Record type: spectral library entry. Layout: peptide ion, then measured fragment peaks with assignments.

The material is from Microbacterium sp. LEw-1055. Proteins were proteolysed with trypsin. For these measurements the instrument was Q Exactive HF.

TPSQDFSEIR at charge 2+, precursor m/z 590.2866
84.045|28 "imm(E-H2O)"
86.097|88 "imm(L/I)"
86.131|14
101.071|30 "imm(Q)"
102.055|19 "imm(E)"
120.081|18 "imm(F)"
147.076|17
157.061|20
157.098|18
171.113|99 "a2"
175.119|100 "y1"
199.108|51 "b2"
268.129|21 "b3-H2O"
288.202|60 "y2"
506.276|26
651.344|74 "y5"
766.368|65 "y6"
981.464|49 "y8"
982.444|45
Probability correct: 99%